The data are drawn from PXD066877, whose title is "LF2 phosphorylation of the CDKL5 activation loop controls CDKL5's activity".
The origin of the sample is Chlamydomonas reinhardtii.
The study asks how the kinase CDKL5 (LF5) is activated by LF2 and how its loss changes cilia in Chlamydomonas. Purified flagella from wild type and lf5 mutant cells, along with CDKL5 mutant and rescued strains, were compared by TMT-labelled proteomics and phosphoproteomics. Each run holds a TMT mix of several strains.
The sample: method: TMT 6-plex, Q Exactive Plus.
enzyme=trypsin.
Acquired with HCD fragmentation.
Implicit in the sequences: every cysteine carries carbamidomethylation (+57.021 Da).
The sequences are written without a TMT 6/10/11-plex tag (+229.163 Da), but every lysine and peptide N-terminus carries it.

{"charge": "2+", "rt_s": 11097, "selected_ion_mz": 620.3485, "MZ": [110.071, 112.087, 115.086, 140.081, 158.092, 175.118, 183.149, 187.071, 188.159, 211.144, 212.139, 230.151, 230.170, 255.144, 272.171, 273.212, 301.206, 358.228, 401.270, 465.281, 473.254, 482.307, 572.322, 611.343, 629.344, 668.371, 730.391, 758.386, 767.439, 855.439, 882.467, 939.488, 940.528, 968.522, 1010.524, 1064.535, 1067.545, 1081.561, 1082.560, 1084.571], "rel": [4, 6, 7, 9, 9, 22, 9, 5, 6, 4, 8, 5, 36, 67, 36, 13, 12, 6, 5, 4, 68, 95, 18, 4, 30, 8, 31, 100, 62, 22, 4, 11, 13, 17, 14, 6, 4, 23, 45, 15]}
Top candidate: AGDVGEPIPR [99%]
Elemental formula: C51[13C]4H91N14[15N]O17; Share of listed intensity explained: 82%; Bond coverage: 9 of 9; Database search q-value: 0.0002; From protein: Thiamine pyrimidine synthase (CHLRE_07g332450v5, A8IGU4); Organism: Chlamydomonas reinhardtii; Residues the ladder does not order: none
Identified fragments: 175.12 is y1; 272.17 is y2; 482.31 is y4; 668.37 is y6; 767.44 is y7; 882.47 is y8; 939.49 is y9; 301.21 is b1; 358.23 is b2; 473.25 is b3; 572.32 is b4; 629.34 is b5; 758.39 is b6; 855.44 is b7; 968.52 is b8; 158.09 is y1-NH3; 255.14 is y2-NH3; 465.28 is y4-NH3; 273.21 is a1; 730.39 is a6; 940.53 is a8; 183.15 is int. PI-CO; 187.07 is int. GE; 211.14 is int. PI; 112.09 is imm R-NH3; 230.17 is whole tag